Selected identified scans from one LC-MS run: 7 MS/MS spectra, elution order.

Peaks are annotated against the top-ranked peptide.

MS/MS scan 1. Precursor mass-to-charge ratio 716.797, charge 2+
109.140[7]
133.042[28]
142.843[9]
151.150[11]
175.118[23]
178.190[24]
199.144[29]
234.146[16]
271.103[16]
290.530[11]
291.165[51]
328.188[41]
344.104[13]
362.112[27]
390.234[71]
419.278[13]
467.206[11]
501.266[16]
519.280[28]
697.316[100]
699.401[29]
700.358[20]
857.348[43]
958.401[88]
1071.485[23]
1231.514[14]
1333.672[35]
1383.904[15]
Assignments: C(cam) immonium 133.042, y1 175.118, b3-H2O 344.104, b3 362.112, y5 697.316, y6 857.348, y7 958.401, y8 1071.485, y9 1231.514
Proposed peptide: NSC(+57.02)ITC(+57.02)PQC(+57.02)HR, 99%
PTMs: carbamidomethylation on C3, carbamidomethylation on C6 and carbamidomethylation on C9

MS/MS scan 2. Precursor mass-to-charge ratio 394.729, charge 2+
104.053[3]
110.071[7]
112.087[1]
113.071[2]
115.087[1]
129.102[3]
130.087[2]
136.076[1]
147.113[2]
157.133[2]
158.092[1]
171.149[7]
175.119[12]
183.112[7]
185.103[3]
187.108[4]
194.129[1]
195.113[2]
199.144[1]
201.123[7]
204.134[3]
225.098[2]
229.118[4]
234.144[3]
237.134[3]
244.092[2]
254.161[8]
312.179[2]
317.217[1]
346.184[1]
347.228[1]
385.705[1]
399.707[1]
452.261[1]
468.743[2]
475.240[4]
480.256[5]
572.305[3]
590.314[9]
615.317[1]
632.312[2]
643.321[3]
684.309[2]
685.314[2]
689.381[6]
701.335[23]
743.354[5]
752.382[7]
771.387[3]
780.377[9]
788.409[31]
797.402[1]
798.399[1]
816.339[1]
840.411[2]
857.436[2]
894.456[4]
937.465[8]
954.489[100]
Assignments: y1-H2O 129.102, y1-NH3 130.087, y1 147.113, a2 171.149, b2 199.144, y2 234.144, y3 347.228, y5-H2O 572.305, y5 590.314, y6 689.381
Proposed peptide: VVENISK, 90%
PTMs: none

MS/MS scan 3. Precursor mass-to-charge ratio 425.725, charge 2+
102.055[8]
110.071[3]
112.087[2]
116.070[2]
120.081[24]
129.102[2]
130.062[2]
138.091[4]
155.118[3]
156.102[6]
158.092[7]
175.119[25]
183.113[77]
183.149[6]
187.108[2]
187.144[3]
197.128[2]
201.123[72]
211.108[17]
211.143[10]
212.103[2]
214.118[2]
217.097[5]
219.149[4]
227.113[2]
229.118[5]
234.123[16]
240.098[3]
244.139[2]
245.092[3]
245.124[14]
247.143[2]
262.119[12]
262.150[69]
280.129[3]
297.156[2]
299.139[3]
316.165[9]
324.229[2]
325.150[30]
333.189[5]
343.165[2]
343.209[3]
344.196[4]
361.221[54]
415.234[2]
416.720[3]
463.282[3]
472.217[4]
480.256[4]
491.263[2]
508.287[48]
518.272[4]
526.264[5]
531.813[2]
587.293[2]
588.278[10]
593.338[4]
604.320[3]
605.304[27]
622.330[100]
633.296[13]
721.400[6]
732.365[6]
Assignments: a1 102.055, R-NH3 immonium 112.087, F immonium 120.081, y1-NH3 158.092, y1 175.119, internal-VS 187.108, a2 201.123, b2-H2O 211.108, internal-VN 214.118, internal-FV-CO 219.149, b2 229.118, internal-NF-CO 234.123, y2-H2O 244.139, y2-NH3 245.124, internal-FV 247.143, internal-NF 262.119, y2 262.150, b3-H2O 325.150, b3 343.165, y3-H2O 343.209, y3-NH3 344.196, y3 361.221, p-H2O 2+ 416.720, b4-H2O 472.217, y4-NH3 491.263, y4 508.287, y5-H2O 604.320, y5-NH3 605.304, y5 622.330, y6 721.400
Proposed peptide: EVNFVSR, 99%
PTMs: none

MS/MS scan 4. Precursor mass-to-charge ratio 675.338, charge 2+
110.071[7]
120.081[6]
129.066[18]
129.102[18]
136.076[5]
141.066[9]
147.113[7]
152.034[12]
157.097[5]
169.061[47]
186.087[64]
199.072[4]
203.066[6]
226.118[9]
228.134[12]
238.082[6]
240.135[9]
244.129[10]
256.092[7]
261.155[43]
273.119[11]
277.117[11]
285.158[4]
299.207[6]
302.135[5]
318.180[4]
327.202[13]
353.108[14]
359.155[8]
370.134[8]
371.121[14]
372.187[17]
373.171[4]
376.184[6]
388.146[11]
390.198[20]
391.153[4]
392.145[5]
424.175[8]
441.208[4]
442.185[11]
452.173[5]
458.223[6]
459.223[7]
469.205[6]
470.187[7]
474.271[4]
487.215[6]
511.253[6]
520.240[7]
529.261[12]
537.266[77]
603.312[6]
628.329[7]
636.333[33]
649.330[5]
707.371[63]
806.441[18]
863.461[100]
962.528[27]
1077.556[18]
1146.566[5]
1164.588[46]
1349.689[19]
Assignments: F immonium 120.081, y1-H2O 129.102, y1 147.113, internal-VG 157.097, b2-NH3 169.061, b2 186.087, internal-SD 203.066, internal-GVA 228.134, y2-NH3 244.129, b3-NH3 256.092, y2 261.155, b3 273.119, internal-FE 277.117, internal-SDV 302.135, internal-AVF 318.180, internal-VGVA 327.202, internal-SDVG 359.155, b4-H2O 370.134, b4-NH3 371.121, y3-H2O 372.187, y3-NH3 373.171, internal-VFE 376.184, b4 388.146, y3 390.198, a5 459.223, b5-H2O 469.205, b5-NH3 470.187, b5 487.215, y4-NH3 520.240, y4 537.266, y5 636.333, y6 707.371, y7 806.441, y8 863.461, y9 962.528, y10 1077.556, y11 1164.588
Proposed peptide: GQSDVGVAVFENK, 99%
PTMs: none

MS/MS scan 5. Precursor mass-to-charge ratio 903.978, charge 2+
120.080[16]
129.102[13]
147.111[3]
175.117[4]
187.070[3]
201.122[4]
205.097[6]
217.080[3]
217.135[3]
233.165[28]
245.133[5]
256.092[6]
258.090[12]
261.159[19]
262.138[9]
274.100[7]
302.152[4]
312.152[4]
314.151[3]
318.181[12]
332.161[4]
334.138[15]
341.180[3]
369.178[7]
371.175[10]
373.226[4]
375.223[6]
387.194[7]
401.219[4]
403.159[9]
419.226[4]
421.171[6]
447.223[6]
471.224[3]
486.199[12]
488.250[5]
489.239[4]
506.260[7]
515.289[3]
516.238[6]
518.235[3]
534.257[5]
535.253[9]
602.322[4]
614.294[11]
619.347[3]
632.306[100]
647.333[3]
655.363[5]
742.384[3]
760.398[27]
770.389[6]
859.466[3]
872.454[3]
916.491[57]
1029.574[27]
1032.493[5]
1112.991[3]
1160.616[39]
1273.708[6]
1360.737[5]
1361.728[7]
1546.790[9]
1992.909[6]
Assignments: F immonium 120.080, y1-H2O 129.102, y1 147.111, internal-GE 187.070, internal-SI 201.122, internal-FG 205.097, internal-ES 217.080, internal-IM-CO 217.135, a2 233.165, internal-IM 245.133, internal-GES-H2O 256.092, internal-PC(+57.02) 258.090, b2 261.159, y2 262.138, internal-GES 274.100, internal-MIG 302.152, internal-SIM-H2O 314.151, b3 318.181, internal-SIM 332.161, internal-FGE 334.138, internal-PC(+57.02)I 371.175, y3 375.223, internal-MIGV 401.219, a4 419.226, internal-FGES 421.171, b4 447.223, internal-PC(+57.02)ID 486.199, a5 506.260, y9 2+ 515.289, b5-H2O 516.238, b5 534.257, y4 535.253, y5-H2O 614.294, a6 619.347, y5 632.306, b6 647.333, y6-H2O 742.384, y6 760.398, y7 859.466, y8 916.491, y9 1029.574, y10 1160.616, y11 1273.708, y12 1360.737, y14 1546.790
Proposed peptide: IFGESIMIGVKPC(+57.02)IDK, 99%
PTMs: carbamidomethylation on C13

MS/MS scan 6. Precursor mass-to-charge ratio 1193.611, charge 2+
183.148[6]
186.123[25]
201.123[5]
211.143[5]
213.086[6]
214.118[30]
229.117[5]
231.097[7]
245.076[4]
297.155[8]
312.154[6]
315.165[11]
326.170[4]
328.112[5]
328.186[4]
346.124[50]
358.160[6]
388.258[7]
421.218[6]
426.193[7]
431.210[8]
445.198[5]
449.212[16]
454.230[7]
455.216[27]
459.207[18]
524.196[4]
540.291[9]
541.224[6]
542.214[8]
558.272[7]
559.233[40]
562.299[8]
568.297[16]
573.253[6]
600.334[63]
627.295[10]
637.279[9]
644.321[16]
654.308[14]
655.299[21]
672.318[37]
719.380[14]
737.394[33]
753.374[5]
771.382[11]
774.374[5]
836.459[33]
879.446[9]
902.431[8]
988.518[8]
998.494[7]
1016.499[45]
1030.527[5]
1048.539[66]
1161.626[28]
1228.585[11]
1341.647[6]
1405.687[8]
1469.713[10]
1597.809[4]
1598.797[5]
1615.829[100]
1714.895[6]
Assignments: internal-PI-CO 183.148, a2 186.123, internal-VT 201.123, internal-PI 211.143, internal-PD 213.086, b2 214.118, internal-DL 229.117, internal-TE 231.097, internal-ED 245.076, b3-H2O 297.155, internal-PDV 312.154, b3 315.165, internal-DIP 326.170, internal-TED-H2O 328.112, internal-DLV 328.186, internal-TED 346.124, internal-EDL 358.160, y3 388.258, b4-H2O 426.193, internal-PDVH 449.212, internal-PDLQ 454.230, internal-PIED 455.216, internal-TEDL 459.207, b5-H2O 541.224, b5 559.233, internal-PIEDI 568.297, y5 600.334, a6 644.321, b6-H2O 654.308, b6 672.318, y6-H2O 719.380, y6 737.394, b7-H2O 753.374, b7 771.382, y7 836.459, y9-H2O 1030.527, y9 1048.539, y10 1161.626, y12 1405.687, y14-H2O 1597.809, y14-NH3 1598.797, y14 1615.829, y15 1714.895
Proposed peptide: NVTEDLVPIEDIPDVHPDLQK, 99%
PTMs: none

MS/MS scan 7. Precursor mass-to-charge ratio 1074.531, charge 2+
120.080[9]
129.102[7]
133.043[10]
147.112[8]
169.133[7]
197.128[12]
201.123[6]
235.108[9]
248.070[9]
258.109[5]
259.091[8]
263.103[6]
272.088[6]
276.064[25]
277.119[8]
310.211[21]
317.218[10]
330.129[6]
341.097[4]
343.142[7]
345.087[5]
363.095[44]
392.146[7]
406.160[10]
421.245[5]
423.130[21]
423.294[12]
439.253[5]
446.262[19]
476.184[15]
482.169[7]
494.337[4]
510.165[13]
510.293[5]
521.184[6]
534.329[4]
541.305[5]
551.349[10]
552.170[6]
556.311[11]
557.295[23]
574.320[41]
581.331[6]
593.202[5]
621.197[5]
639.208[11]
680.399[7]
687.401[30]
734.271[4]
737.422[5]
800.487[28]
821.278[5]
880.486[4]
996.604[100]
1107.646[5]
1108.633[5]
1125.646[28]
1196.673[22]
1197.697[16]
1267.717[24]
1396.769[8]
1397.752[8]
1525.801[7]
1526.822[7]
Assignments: F immonium 120.080, y1-H2O 129.102, C(cam) immonium 133.043, y1 147.112, internal-PV-CO 169.133, internal-PV 197.128, b2 201.123, internal-DF-CO 235.108, internal-SC(+57.02) 248.070, internal-QE 258.109, internal-EE 259.091, internal-DF 263.103, internal-C(+57.02)D 276.064, internal-FE 277.119, internal-PVL 310.211, y3 317.218, internal-EEA 330.129, b3-H2O 343.142, internal-SC(+57.02)D-H2O 345.087, internal-SC(+57.02)D 363.095, internal-DFE 392.146, internal-FEE 406.160, internal-C(+57.02)DF 423.130, internal-PVLI 423.294, internal-EPVL 439.253, y4 446.262, b4 476.184, internal-SC(+57.02)DF 510.165, internal-DFEE 521.184, internal-C(+57.02)DFE 552.170, y5-H2O 556.311, y5-NH3 557.295, y5 574.320, internal-PVLIQE 680.399, y6 687.401, b6-H2O 734.271, y7 800.487, y9 996.604, y10-H2O 1107.646, y10-NH3 1108.633, y10 1125.646, y11 1196.673, y12 1267.717, y13 1396.769, y14 1525.801
Proposed peptide: ISC(+57.02)DFEEAAEPVLIQEGLK, 99%
PTMs: carbamidomethylation on C3

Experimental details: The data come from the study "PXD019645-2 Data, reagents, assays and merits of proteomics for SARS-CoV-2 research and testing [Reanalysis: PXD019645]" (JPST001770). Protease for the digest: trypsin. Analysis was carried out on Orbitrap Fusion Lumos.